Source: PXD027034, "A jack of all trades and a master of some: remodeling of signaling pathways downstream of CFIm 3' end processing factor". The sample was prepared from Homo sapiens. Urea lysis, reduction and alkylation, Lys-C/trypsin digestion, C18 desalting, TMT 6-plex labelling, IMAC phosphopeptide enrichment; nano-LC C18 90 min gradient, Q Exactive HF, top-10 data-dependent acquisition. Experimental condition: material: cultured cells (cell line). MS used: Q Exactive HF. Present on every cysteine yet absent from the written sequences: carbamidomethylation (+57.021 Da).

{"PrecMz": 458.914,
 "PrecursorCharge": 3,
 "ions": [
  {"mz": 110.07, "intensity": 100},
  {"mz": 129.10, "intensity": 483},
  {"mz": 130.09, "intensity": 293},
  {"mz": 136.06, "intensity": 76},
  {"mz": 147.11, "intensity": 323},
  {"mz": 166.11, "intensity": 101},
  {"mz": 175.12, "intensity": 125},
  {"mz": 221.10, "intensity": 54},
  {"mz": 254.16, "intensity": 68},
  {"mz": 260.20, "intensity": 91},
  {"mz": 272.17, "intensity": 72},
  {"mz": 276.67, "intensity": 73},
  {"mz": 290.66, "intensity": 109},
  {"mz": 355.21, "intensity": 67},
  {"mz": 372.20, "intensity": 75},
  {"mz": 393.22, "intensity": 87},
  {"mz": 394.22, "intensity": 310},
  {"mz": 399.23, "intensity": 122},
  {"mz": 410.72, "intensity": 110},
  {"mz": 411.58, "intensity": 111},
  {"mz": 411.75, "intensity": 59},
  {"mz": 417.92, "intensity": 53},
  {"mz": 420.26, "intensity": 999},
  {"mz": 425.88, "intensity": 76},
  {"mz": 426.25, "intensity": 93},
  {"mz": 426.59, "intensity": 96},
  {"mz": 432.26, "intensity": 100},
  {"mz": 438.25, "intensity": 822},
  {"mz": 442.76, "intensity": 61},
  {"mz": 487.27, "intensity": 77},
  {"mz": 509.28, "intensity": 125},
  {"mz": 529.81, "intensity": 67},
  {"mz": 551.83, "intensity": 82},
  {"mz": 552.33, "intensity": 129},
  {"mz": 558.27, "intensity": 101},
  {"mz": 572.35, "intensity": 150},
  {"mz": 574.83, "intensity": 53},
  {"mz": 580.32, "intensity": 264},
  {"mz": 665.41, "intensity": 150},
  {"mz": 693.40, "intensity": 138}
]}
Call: no confident match
Measured neutral mass: 1373.720 Da